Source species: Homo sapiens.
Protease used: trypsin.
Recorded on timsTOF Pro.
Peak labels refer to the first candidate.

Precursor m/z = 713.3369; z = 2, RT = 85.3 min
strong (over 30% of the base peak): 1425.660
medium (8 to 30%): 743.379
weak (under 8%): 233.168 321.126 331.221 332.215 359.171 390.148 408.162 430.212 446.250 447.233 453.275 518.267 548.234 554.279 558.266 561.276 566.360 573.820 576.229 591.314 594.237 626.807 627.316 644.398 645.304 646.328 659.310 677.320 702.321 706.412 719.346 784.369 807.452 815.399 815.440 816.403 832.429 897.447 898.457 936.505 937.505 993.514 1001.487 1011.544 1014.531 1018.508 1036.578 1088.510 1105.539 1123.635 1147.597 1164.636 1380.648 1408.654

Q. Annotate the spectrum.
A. {"331.221": "y2 +RR", "446.250": "y3 +D", "561.276": "y4 +D", "719.346": "y6 +GT", "832.429": "y7 +L", "1018.508": "y8 +W", "1105.539": "y9 +S", "626.807": "y10^2+ +F", "321.126": "b2 +(ac)-MF", "408.162": "b3 +S", "594.237": "b4 +W", "702.321": "y6-NH3", "815.399": "y7-NH3", "1001.487": "y8-NH3", "1088.510": "y9-NH3", "390.148": "b3-H2O", "576.229": "b4-H2O", "1425.660": "parent"}

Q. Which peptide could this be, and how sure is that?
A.
- (ac)-MFSWLGTDDRR (prob. 99%)